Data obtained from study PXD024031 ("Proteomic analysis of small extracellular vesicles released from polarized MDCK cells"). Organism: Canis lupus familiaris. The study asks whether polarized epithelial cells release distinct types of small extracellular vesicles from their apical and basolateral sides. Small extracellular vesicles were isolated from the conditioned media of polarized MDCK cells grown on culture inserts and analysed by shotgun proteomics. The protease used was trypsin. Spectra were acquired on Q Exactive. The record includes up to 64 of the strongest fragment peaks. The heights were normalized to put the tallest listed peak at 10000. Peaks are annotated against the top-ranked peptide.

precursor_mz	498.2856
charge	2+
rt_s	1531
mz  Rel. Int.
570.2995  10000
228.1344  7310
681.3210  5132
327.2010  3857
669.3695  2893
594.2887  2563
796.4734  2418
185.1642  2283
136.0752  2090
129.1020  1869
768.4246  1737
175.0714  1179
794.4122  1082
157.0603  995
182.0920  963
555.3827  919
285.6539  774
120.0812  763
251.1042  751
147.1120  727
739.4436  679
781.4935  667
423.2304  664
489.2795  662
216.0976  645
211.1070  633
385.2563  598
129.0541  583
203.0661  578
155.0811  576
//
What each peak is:
570.2995  y5
285.6539  y5++
669.3695  y6
228.1344  b2
327.2010  b3
211.1070  b2-NH3
489.2795  p-H2O++
Candidate peptides:
#1 LNVVPPSNR	90%
Chemical formula: C43H74N14O13 | Mass error: +0.7 ppm | Matched intensity: 46% | Backbone bonds with an ion: 3 of 8 | Precursor neutral mass: 994.557 Da